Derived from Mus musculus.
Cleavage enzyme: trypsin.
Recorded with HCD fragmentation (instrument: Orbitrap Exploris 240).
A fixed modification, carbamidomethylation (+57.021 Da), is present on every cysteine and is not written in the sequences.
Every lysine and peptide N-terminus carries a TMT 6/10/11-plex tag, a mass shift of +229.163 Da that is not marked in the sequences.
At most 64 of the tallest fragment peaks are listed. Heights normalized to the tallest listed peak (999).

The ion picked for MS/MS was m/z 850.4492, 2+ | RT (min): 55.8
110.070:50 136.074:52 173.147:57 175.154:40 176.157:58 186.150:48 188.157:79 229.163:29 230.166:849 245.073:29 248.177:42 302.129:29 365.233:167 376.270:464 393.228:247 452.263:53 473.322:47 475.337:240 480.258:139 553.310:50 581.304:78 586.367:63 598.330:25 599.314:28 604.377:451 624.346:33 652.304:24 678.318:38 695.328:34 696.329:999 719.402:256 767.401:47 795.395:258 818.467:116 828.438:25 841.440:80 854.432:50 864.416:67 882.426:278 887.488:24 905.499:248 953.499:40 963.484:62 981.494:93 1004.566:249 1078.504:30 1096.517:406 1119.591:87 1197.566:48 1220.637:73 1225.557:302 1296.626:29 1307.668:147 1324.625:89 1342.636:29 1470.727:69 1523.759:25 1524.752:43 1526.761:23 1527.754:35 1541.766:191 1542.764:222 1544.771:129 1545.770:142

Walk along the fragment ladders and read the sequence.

A precursor at m/z 850.4492 with charge 2+ means a neutral mass of 1698.884 Da.

y ions: C-terminus first, starting mass water plus a proton (19.018):
y1 376.270: +357.252 = K(+229.16)
y2 475.337: +99.067 = V
y3 604.377: +129.040 = E
y4 719.402: +115.025 = D
y5 818.467: +99.065 = V
y6 905.499: +87.032 = S
y7 1004.566: +99.067 = V
y8 1119.591: +115.025 = D
y9 1220.637: +101.046 = T
y10 1307.668: +87.031 = S
MH+ minus the last y ion: 392.22 = Y with the terminal +229.16

b series, read from the N-terminus, starting from a proton (1.007):
b1 393.228: +392.221 = Y with the terminal +229.16
b2 480.258: +87.030 = S
b3 581.304: +101.046 = T
b4 696.329: +115.025 = D
b5 795.395: +99.066 = V
b6 882.426: +87.031 = S
b7 981.494: +99.068 = V
b8 1096.517: +115.023 = D
b9 1225.557: +129.040 = E
b10 1324.625: +99.068 = V
From the final b ion to the whole peptide (MH+ minus water): 357.26 = K(+229.16)

For the matched peptide, YSTDVSVDEVK, the calculated mass is 1698.908 Da.

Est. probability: 99%
Fragment matches: 376.270 [y1 +K]; 475.337 [y2 +V]; 604.377 [y3 +E]; 719.402 [y4 +D]; 818.467 [y5 +V]; 905.499 [y6 +S]; 1004.566 [y7 +V]; 1119.591 [y8 +D]; 1220.637 [y9 +T]; 1307.668 [y10 +S]; 393.228 [b1 +Y]; 480.258 [b2 +S]; 581.304 [b3 +T]; 696.329 [b4 +D]; 795.395 [b5 +V]; 882.426 [b6 +S]; 981.494 [b7 +V]; 1096.517 [b8 +D]; 1225.557 [b9 +E]; 1324.625 [b10 +V]; 586.367 [y3-H2O]; 887.488 [y6-H2O]; 678.318 [b4-H2O]; 864.416 [b6-H2O]; 963.484 [b7-H2O]; 1078.504 [b8-H2O]; 365.233 [a1]; 452.263 [a2]; 553.310 [a3]; 767.401 [a5]; 854.432 [a6]; 953.499 [a7]; 1197.566 [a9]; 1296.626 [a10]; 841.440 [p-H2O++]; 245.073 [DE internal]; 302.129 [DVS internal]; 136.074 [imm Y]; 230.166 [whole tag]